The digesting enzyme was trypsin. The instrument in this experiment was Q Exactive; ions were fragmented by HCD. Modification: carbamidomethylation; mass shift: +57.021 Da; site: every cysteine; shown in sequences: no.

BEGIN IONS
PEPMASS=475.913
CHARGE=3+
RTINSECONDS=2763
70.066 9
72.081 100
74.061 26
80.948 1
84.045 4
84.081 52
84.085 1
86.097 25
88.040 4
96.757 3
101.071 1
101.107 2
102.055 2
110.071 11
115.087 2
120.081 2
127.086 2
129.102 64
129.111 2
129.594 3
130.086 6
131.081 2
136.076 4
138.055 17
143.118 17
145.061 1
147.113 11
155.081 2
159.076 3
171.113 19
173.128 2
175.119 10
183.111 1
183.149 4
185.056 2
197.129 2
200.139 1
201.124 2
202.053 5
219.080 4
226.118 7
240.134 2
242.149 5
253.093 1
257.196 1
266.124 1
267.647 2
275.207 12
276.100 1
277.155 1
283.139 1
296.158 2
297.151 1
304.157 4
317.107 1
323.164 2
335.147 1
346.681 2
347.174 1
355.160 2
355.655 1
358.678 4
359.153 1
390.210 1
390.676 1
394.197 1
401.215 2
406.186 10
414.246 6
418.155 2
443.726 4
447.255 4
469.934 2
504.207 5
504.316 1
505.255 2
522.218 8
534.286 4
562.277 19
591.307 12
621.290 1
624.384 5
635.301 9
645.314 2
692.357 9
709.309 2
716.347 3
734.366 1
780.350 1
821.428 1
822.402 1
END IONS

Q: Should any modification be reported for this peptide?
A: No.

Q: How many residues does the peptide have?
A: 13 residues.

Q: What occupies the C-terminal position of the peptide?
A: The residue is lysine (K).

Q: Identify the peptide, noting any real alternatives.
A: DDKYIVTGSGDKK
Certainty: 99%

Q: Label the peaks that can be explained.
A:
mz,ion
147.113,y1
74.061,y1²⁺
275.207,y2
447.255,y4
534.286,y5
267.647,y5²⁺
591.307,y6
296.158,y6²⁺
692.357,y7
346.681,y7²⁺
359.153,b3
522.218,b4
635.301,b5
734.366,b6
129.102,y1-H2O
130.086,y1-NH3
257.196,y2-H2O
129.594,y2-NH3²⁺
504.207,b4-H2O
88.040,a1
131.081,TG-CO internal
145.061,GS internal
159.076,TG internal
173.128,VT-CO internal
183.111,VT-H2O internal
201.124,VT internal
277.155,YI internal
317.107,GSGD internal
504.316,KYIV internal
72.081,imm V
84.081,imm K-NH3
86.097,imm L/I
101.107,imm K
136.076,imm Y

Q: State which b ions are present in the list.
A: b3, b4, b5 and b6.

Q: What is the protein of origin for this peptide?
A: Groucho/TLE N-terminal Q-rich domain-containing protein (TRIADDRAFT_49955, B3RR30, Trichoplax adhaerens), residues 646 to 658.

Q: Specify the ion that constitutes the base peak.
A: The peak at m/z 72.081 belongs to imm V, i.e. the immonium ion of valine.